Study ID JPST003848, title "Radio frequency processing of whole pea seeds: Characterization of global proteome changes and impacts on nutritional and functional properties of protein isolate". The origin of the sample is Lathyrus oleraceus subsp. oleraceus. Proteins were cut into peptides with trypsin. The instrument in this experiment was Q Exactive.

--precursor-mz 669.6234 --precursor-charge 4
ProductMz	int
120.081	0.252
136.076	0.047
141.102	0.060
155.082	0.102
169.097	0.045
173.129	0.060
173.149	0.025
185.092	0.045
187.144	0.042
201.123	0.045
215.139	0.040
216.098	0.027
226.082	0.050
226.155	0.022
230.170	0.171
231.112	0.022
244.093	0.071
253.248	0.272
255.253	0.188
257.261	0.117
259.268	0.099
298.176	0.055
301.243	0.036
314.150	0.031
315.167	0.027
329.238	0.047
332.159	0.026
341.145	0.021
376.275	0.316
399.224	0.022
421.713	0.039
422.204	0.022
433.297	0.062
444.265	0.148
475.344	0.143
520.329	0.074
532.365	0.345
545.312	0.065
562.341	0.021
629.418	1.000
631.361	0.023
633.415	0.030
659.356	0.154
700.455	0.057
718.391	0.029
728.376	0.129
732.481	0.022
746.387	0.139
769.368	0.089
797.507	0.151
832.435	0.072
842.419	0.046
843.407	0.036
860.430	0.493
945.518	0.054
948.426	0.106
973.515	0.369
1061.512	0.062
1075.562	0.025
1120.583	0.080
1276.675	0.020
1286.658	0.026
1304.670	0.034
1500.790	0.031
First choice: [TMT6plex]-VDTNSNLFTTITVNEPAPGVK[TMT6plex] (prob. 0.99)
Modifications: a TMT 6/10/11-plex tag on the N-terminus and a TMT 6/10/11-plex tag on K21
Mass error: +2.3 ppm
Explained intensity: 76%
Protein's organism: Pisum sativum
Order not shown by the fragments: T9-E15
Explained peaks: 120.081 immonium F; 141.102 int(PA-CO); 155.082 int(PG); 169.097 int(PA); 173.129 int(TV-CO); 187.144 int(TI-CO); 201.123 int(TV); 215.139 int(TI); 216.098 int(TN); 226.082 int(NE-H2O); 230.170 cleaved tag; 244.093 int(NE); 301.243 a1; 315.167 int(SNL); 329.238 b1; 341.145 int(NEP); 376.275 y1; 444.265 b2; 475.344 y2; 532.365 y3; 545.312 b3; 629.418 y4; 631.361 a4; 659.356 b4; 700.455 y5; 718.391 a5; 728.376 b5-H2O; 746.387 b5; 797.507 y6; 832.435 a6; 842.419 b6-H2O; 843.407 b6-NH3; 860.430 b6; 945.518 a7; 973.515 b7; 1120.583 b8; 1304.670 b10-H2O